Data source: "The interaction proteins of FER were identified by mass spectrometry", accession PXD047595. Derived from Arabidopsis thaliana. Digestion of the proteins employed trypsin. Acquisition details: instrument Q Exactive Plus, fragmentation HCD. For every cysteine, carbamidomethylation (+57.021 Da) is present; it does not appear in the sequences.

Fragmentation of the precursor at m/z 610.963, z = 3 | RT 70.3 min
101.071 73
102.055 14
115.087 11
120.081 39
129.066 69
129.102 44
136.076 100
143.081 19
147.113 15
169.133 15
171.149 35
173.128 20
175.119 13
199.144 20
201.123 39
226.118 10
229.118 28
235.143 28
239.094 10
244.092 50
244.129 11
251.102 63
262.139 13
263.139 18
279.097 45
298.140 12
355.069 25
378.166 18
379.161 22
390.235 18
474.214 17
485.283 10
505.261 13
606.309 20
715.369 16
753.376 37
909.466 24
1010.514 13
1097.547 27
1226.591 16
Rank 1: GADYVVESTGVFTDKDK (99%)
Molecular formula: C80H123N19O30
Calculated monoisotopic mass: 1829.8683 Da
Measured neutral mass: 1829.867 Da
Peptide ends: one end was not made by the enzyme
Stretches of unproven order: G1-A2, Y4-V6, G10-V11
Matched peaks:
a2: 101.071
imm. E: 102.055
imm. F: 120.081
b2: 129.066
y1-H2O: 129.102
imm. Y: 136.076
y1: 147.113
internal VV-CO: 171.149
internal VV: 199.144
internal VE-CO: 201.123
internal VE: 229.118
internal YV-CO: 235.143
b3: 244.092
y2-H2O: 244.129
internal DY-CO: 251.102
y2: 262.139
internal YV: 263.139
internal DY: 279.097
internal DYV: 378.166
y3: 390.235
y4: 505.261
y5: 606.309
y6: 753.376
y8: 909.466
y9: 1010.514
y10: 1097.547
y11: 1226.591